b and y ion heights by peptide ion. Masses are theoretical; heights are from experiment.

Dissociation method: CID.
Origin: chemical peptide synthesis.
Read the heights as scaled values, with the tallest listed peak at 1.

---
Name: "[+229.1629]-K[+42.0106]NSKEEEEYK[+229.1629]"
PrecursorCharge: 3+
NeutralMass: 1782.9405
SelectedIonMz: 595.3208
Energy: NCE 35
mz: [257.663,270.173,334.694,365.226,376.276,399.216,400.276,429.748,463.737,494.269,514.319,528.258,539.339,558.790,601.351,623.312,668.382,692.843,704.843,729.446,797.424,858.488,926.467,987.531,1055.509,1116.573]
intensity: [0.01,0.03,0.02,0.12,0.61,0.03,0.03,0.20,0.05,0.36,0.06,0.04,1.00,0.52,0.04,0.42,0.71,0.02,0.16,0.09,0.59,0.07,0.17,0.06,0.07,0.01]
annotation: ["b2++","y2++","y3++","b4++","y1","y4++","b1","b5++","y5++","b6++","b2","y6++","y2","b7++","b3","b8++","y3","y9++","b9++","b4","y4","b5","y5","b6","y6","b7"]

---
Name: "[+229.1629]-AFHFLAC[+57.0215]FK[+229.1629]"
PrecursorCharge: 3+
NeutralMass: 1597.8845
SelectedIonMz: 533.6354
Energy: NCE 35
mz: [262.176,293.171,301.207,342.191,366.705,376.276,377.710,423.247,434.252,448.276,458.766,507.786,523.344,538.781,585.335,612.315,683.375,732.403,754.412,845.487,867.496,916.524]
intensity: [0.02,0.41,0.05,0.12,1.00,0.51,0.13,0.96,0.04,0.17,0.60,0.11,0.51,0.06,0.53,0.10,0.70,0.12,0.75,0.06,0.15,0.06]
annotation: ["y2++","b3++","b1","y3++","b4++","y1","y4++","b5++","y5++","b2","b6++","y6++","y2","b7++","b3","b8++","y3","b4","y4","b5","y5","b6"]

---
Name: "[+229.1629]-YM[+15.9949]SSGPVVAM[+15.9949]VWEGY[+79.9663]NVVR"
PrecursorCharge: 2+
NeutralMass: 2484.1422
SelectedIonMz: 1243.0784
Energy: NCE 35
mz: [373.256,393.234,487.299,540.269,601.274,627.301,674.791,710.310,714.333,730.328,759.844,771.354,787.350,809.378,857.905,868.407,886.416,916.392,929.932,967.476,973.448,1046.965,1066.544,1102.472,1137.581,1201.540,1284.617,1348.576,1383.685,1419.613,1518.681,1569.764,1617.750,1698.807,1714.802,1755.828,1771.824,1858.856,1945.888,1998.858]
intensity: [0.04,0.20,0.06,0.16,0.05,0.12,0.05,0.04,0.22,0.07,0.04,0.30,1.00,0.02,0.06,0.06,0.02,0.11,0.06,0.52,0.02,0.13,0.79,0.90,0.62,0.79,0.45,0.25,0.48,0.63,0.30,0.22,0.03,0.37,0.26,0.08,0.24,0.15,0.15,0.06]
annotation: ["y3","b1","y4","b2","y9++","b3","y10++","y11++","b4","y5","y12++","b5","y6","y13++","y14++","b6","y15++","y7","y16++","b7","y17++","y18++","b8","y8","b9","y9","b10","y10","b11","y11","y12","b12","y13","b13","y14","b14","y15","y16","y17","b15"]

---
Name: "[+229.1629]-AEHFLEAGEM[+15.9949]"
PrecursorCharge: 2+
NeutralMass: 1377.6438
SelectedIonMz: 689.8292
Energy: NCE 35
mz: [295.096,352.117,414.234,423.154,430.250,478.756,514.274,539.729,542.785,552.197,567.309,607.306,665.281,714.377,812.349,827.461,949.408,956.504,1027.541,1084.562,1213.605]
intensity: [0.02,0.08,0.04,0.16,0.03,0.17,0.21,0.01,0.19,0.07,0.10,1.00,0.05,0.13,0.04,0.29,0.02,0.42,0.33,0.10,0.09]
annotation: ["y2","y3","b5++","y4","b2","b6++","b7++","y9++","b8++","y5","b3","b9++","y6","b4","y7","b5","y8","b6","b7","b8","b9"]

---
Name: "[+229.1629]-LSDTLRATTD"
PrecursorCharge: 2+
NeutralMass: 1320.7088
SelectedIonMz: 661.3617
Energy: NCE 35
mz: [235.092,343.254,430.286,458.277,493.795,544.319,545.313,563.278,594.843,646.361,676.362,759.445,777.410,892.437,979.469]
intensity: [0.03,0.10,0.05,0.25,0.03,0.14,1.00,0.11,0.35,0.11,0.03,0.15,0.86,0.05,0.23]
annotation: ["y2","b1","b2","b6++","b7++","b8++","b3","y5","b9++","b4","y6","b5","y7","y8","y9"]

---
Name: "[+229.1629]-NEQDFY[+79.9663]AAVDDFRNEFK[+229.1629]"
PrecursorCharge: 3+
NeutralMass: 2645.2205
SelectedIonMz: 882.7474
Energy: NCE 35
mz: [344.213,376.276,461.769,473.256,523.344,535.303,592.817,601.314,650.330,652.387,699.864,716.341,735.383,766.430,770.901,863.410,892.416,922.531,940.906,965.951,997.928,1023.464,1062.449,1069.599,1087.493,1106.439,1135.983,1152.015,1177.476,1184.626,1248.514,1299.653,1347.582,1462.609,1577.636]
intensity: [0.04,0.13,0.04,0.11,0.14,1.00,0.22,0.05,0.08,0.04,0.08,0.26,0.08,0.10,0.07,0.12,0.03,0.02,0.04,0.27,0.02,0.06,0.10,0.06,0.02,0.04,0.03,0.02,0.03,0.02,0.04,0.02,0.05,0.12,0.14]
annotation: ["b1","y1","y5++","b2","y2","y6++","y7++","b3","y8++","y3","y9++","b4","y10++","y4","y11++","b5","y12++","y5","b13++","y13++","b14++","y14++","b15++","y6","y15++","b6","b16++","y16++","b7","y7","b8","y8","b9","b10","b11"]

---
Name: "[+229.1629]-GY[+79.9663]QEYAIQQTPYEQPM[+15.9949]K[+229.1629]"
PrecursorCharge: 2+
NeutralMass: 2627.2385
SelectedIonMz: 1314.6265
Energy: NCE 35
mz: [376.276,523.311,530.221,620.364,658.280,748.422,787.323,804.419,839.937,877.465,921.469,950.386,985.990,1021.423,1040.528,1050.020,1134.507,1137.581,1238.629,1262.566,1366.687,1390.624,1491.672,1494.746,1588.725,1607.830,1678.867,1751.788,1841.931,1880.831,1970.973]
intensity: [0.03,0.03,0.04,0.34,0.08,0.15,0.25,0.03,0.02,0.13,0.01,0.32,0.02,0.55,0.06,0.01,1.00,0.95,0.53,0.41,0.12,0.31,0.16,0.37,0.04,0.16,0.13,0.08,0.04,0.27,0.02]
annotation: ["y1","y2","b2","y3","b3","y4","b4","y11++","y12++","y5","y13++","b5","y14++","b6","y6","y15++","b7","y7","y8","b8","y9","b9","b10","y10","b11","y11","y12","b12","y13","b13","y14"]

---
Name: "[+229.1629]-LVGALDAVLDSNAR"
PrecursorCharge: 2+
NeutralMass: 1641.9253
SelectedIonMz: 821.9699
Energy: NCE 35
mz: [246.156,343.254,360.199,442.323,447.231,499.344,562.258,570.381,675.342,683.465,774.410,798.492,845.448,869.529,960.474,968.598,1073.559,1081.682,1144.596,1196.709,1201.617,1283.741,1300.686,1397.784,1468.821]
intensity: [0.02,0.31,0.01,0.28,0.85,0.14,0.10,0.28,0.12,0.19,0.08,1.00,0.94,0.18,0.21,0.31,0.18,0.13,0.11,0.78,0.56,0.03,0.46,0.03,0.05]
annotation: ["y2","b1","y3","b2","y4","b3","y5","b4","y6","b5","y7","b6","y8","b7","y9","b8","y10","b9","y11","b10","y12","b11","y13","b12","b13"]

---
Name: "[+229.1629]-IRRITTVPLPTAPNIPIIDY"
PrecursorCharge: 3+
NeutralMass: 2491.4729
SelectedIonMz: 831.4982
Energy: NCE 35
mz: [297.108,410.192,535.356,620.329,640.424,688.951,733.413,739.474,774.993,880.541,937.083,944.509,1042.151,1098.693,1156.207,1213.646]
intensity: [0.01,0.01,0.02,0.13,0.08,0.01,0.06,0.03,0.25,0.18,1.00,0.05,0.40,0.14,0.06,0.02]
annotation: ["y2","y3","b7++","y5","b9++","b10++","y6","b11++","b12++","b14++","b15++","y8","b17++","b18++","b19++","y11"]

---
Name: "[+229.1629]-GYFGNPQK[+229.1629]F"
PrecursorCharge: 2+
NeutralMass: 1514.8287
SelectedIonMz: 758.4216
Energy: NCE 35
mz: [287.192,450.255,523.344,597.323,651.403,654.345,675.882,748.456,768.388,862.498,865.441,919.520,993.499,1066.588,1229.652]
intensity: [0.09,0.20,0.18,0.18,0.04,0.22,1.00,0.45,0.54,0.09,0.03,0.25,0.13,0.20,0.05]
annotation: ["b1","b2","y2","b3","y3","b4","b8++","y4","b5","y5","b6","y6","b7","y7","y8"]

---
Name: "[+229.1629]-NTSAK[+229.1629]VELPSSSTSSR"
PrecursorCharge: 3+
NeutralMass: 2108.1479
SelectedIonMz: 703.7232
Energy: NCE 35
mz: [262.151,344.213,349.183,404.693,445.261,450.231,480.798,525.757,530.332,532.293,537.263,575.291,594.853,603.330,624.295,651.395,711.327,743.438,753.920,786.953,789.438,808.380,830.470,832.954,880.993,883.478,921.464,924.509,960.588,968.025,1050.506,1149.575,1188.699,1301.783]
intensity: [0.01,0.07,0.01,0.02,0.04,0.02,0.25,0.03,0.32,0.05,0.03,0.05,1.00,0.04,0.05,0.96,0.03,0.08,0.05,0.10,0.07,0.70,0.08,0.13,0.10,0.19,0.29,0.07,0.03,0.30,0.12,0.07,0.03,0.04]
annotation: ["y2","b1","y3","y8++","b2","y4","b5++","y10++","b6++","b3","y5","y11++","b7++","b4","y6","b8++","y7","b10++","y12++","b11++","y13++","y8","b12++","y14++","b13++","y15++","y9","b14++","b5","b15++","y10","y11","b7","b8"]

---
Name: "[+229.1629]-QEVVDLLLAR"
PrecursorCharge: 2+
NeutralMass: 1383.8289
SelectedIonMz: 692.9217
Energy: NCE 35
mz: [358.229,359.240,472.324,487.271,514.311,585.408,586.340,685.408,700.435,799.504,800.435,898.572,913.519,1026.603,1027.615,1139.687,1210.724]
intensity: [0.10,0.03,0.02,0.20,0.03,0.98,0.43,0.05,0.03,0.14,1.00,0.18,0.19,0.16,0.25,0.09,0.06]
annotation: ["b1","y3","y4","b2","y9++","y5","b3","b4","y6","y7","b5","y8","b6","b7","y9","b8","b9"]

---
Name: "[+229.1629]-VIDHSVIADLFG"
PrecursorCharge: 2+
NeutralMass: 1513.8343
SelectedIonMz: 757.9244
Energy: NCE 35
mz: [440.758,442.323,497.300,522.256,532.819,557.350,590.332,635.340,646.874,694.409,720.408,880.509,993.593,1064.630,1179.657]
intensity: [0.07,0.01,0.07,0.01,0.10,0.02,1.00,0.03,0.74,0.04,0.31,0.06,0.06,0.02,0.02]
annotation: ["b6++","b2","b7++","y5","b8++","b3","b9++","y6","b10++","b4","b11++","b6","b7","b8","b9"]

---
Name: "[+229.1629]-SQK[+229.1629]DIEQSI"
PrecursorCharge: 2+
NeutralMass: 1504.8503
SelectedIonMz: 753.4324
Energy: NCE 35
mz: [317.202,347.193,445.261,459.276,515.818,580.340,589.319,644.369,687.885,704.346,802.519,917.546,1030.630,1061.604,1159.672,1189.663]
intensity: [0.02,0.01,0.02,0.89,0.17,0.77,0.04,1.00,0.69,0.01,0.02,0.14,0.06,0.04,0.09,0.03]
annotation: ["b1","y3","b2","b4++","b5++","b6++","y5","b7++","b8++","y6","b3","b4","b5","y7","b6","y8"]